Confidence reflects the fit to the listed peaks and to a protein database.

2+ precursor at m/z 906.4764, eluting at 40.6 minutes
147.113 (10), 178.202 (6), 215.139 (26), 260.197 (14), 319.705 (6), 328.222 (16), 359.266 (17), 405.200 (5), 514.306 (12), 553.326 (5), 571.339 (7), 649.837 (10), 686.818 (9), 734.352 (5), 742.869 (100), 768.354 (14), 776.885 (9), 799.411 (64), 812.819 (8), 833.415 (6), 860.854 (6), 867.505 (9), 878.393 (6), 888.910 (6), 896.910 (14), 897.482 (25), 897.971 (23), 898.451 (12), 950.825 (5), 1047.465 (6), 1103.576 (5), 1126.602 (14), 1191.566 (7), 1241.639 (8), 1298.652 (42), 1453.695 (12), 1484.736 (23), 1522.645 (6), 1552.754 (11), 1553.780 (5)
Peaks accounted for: {"147.11": "y_1", "260.20": "y_2", "359.27": "y_3", "867.51": "y_8", "1126.60": "y_10", "1241.64": "y_11", "1298.65": "y_12", "649.84": "y_12^2", "1484.74": "y_13", "742.87": "y_13^2", "799.41": "y_14^2", "215.14": "b_2", "328.22": "b_3", "514.31": "b_4", "1453.70": "b_13", "1552.75": "b_14", "776.89": "b_14^2", "833.42": "b_15^2", "734.35": "y_13-NH3^2", "897.48": "parent-H2O^2", "897.97": "parent-NH3^2"}
Peptide candidates:
* TLIWGDC(cam)VNSHAVVLK - high
Modified residues: carbamidomethylation on C7; Elemental formula: C81H130N22O23S; Calculated mass: 1810.9400 Da; Mass error: -1.0 ppm; Precursor neutral mass: 1810.938 Da; Stretches of unproven order: T1-L2, C7-V8, N9-V13

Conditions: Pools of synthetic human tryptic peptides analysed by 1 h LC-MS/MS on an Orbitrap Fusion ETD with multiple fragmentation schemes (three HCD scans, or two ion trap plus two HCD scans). The sample: run type: standard. These are HCD spectra. The peptides are synthetic standards.